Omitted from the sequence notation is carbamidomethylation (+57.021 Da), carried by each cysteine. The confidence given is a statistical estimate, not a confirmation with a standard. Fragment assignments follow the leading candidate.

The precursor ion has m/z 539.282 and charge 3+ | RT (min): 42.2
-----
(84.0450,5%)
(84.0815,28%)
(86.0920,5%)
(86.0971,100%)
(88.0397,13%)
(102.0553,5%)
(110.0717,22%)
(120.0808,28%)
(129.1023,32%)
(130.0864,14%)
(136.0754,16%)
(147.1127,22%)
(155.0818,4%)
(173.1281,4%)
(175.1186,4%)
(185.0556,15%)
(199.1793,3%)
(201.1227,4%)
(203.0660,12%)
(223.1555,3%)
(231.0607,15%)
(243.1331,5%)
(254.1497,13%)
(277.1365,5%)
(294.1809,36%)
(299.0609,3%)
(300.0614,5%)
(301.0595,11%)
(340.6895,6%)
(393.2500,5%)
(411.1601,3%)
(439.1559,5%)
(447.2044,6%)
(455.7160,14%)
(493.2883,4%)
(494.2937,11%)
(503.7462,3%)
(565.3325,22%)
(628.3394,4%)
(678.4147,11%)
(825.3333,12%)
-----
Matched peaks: 147.1127 -> y1; 294.1809 -> y2; 393.2500 -> y3; 494.2937 -> y4; 565.3325 -> y5; 678.4147 -> y6; 231.0607 -> b2; 439.1559 -> b4; 825.3333 -> b7; 129.1023 -> y1-18; 130.0864 -> y1-17; 88.0397 -> a1; 203.0660 -> a2; 411.1601 -> a4; 173.1281 -> TV-28 internal; 201.1227 -> TV internal; 243.1331 -> EL internal; 84.0450 -> imm E-18; 84.0815 -> imm K-17; 86.0971 -> imm L/I; 102.0553 -> imm E; 110.0717 -> imm H; 120.0808 -> imm F
Best hit: DDAHKEELLATVFK
Chance of being right: 0.99
Next best: none
Modified residues: none
Molecular formula: C72H114N18O24
Theoretical neutral mass: 1614.8253 Da
Protein's organism: Caulobacter vibrioides
Residues the ladder does not order: A3-H4, K5-E7

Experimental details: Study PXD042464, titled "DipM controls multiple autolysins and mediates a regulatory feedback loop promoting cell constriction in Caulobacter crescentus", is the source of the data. Taxonomy: Caulobacter vibrioides. The sample: strain: NA1000 derivative; material: cells; extract: anti-FLAG co-immunoprecipitation after formaldehyde crosslinking. Digestion enzyme: trypsin. Spectra were acquired by HCD fragmentation; the instrument was Q Exactive Plus.